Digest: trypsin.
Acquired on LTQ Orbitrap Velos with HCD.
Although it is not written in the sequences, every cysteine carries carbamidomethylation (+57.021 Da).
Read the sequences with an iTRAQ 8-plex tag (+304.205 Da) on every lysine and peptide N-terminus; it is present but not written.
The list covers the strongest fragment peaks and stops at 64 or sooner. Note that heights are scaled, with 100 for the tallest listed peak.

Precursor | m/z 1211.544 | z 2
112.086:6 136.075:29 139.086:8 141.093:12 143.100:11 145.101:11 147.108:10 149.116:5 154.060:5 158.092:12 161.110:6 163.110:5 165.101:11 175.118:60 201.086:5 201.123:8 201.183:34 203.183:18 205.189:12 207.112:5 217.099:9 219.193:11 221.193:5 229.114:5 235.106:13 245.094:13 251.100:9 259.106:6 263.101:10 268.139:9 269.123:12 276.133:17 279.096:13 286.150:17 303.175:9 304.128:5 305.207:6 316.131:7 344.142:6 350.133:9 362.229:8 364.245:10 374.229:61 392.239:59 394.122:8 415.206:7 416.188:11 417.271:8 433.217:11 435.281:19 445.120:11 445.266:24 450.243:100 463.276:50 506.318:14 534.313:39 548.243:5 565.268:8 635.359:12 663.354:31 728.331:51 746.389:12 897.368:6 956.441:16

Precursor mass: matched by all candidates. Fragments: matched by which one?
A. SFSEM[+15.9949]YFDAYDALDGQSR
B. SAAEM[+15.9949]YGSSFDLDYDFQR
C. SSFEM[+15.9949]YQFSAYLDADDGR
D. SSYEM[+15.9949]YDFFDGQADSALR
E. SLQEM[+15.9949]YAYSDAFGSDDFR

Answer: B
Looking at matched b and y ions, we get 4 for A, 10 for B, 2 for C, 2 for D and 2 for E.

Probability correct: 99%
Assignments:
- immonium R-NH3, 112.086
- immonium Y, 136.075
- y1-NH3, 158.092
- y1, 175.118
- int. AE, 201.086
- int. DL-CO, 201.123
- int. SF-CO, 207.112
- int. SF-H2O, 217.099
- int. DL, 229.114
- int. SF, 235.106
- int. DY-CO, 251.100
- int. FD, 263.101
- int. FQ, 276.133
- int. DY, 279.096
- y2-NH3, 286.150
- y2, 303.175
- intact tag, 305.207
- int. DLD, 344.142
- int. SFD, 350.133
- a1, 364.245
- b1, 392.239
- int. DYD, 394.122
- y3-NH3, 433.217
- a2, 435.281
- b2-H2O, 445.266
- y3, 450.243
- b2, 463.276
- a3, 506.318
- b3, 534.313
- y4-NH3, 548.243
- y4, 565.268
- a4, 635.359
- b4, 663.354
- y5, 728.331
- b5-CH4SO, 746.389
- y7, 956.441